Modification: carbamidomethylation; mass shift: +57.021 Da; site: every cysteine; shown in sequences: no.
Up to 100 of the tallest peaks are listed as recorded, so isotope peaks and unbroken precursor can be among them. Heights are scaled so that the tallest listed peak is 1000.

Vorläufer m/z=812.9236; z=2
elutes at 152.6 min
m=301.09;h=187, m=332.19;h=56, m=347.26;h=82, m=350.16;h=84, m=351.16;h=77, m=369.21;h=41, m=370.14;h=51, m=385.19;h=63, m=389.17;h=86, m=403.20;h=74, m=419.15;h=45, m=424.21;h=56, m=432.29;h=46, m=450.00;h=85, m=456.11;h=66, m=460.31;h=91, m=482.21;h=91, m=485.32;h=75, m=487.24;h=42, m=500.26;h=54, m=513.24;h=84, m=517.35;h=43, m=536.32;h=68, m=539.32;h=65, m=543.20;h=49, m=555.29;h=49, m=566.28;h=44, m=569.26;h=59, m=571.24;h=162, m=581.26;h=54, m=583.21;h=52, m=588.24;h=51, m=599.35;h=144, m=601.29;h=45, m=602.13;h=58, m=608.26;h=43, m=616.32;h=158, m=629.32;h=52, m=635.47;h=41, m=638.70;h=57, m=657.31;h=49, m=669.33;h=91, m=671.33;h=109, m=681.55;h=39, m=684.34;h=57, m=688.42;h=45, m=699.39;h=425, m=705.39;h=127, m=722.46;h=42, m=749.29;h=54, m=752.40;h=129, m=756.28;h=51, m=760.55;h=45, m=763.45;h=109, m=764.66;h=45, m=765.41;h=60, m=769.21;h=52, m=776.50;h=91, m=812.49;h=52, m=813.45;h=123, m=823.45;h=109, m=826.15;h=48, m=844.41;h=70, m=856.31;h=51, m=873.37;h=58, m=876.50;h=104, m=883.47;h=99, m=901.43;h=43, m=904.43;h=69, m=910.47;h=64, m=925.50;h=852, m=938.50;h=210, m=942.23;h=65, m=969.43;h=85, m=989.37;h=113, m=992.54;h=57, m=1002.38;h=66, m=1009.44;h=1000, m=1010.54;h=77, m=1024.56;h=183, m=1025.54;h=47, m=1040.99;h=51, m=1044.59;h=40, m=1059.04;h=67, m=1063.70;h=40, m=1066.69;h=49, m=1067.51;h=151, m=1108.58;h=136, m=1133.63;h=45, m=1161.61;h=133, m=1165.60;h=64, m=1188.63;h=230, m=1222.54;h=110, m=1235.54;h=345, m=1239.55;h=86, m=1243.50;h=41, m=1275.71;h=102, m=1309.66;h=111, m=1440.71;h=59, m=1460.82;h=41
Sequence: LAMSNVADAEYILSK
Assignment confidence: 99%
Also possible: none found
Mods: none
Calculated mass: 1623.8178 Da
Share of listed intensity explained: 31%
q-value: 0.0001
Residues whose order the peaks leave open: L1-A2, L13-K15
Ion assignments: 347.26 -> y3, 385.19 -> b4-H2O, 403.20 -> b4, 460.31 -> y4, 500.26 -> b5-NH3, 517.35 -> b5, 588.24 -> a6, 599.35 -> b6-NH3, 616.32 -> b6, 669.33 -> b7-H2O, 752.40 -> y6, 823.45 -> y7, 856.31 -> b9-NH3, 873.37 -> b9, 938.50 -> y8, 992.54 -> y9-NH3, 1002.38 -> b10, 1009.44 -> y9, 1010.54 -> y9 isotope, 1108.58 -> y10, 1165.60 -> b11, 1222.54 -> y11, 1309.66 -> y12, 1440.71 -> y13

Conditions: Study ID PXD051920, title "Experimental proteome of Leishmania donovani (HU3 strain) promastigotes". Source species: Leishmania donovani. Digestion was done with trypsin. Recorded on LTQ Orbitrap Velos. Expect fragment mass errors of up to 0.5 m/z.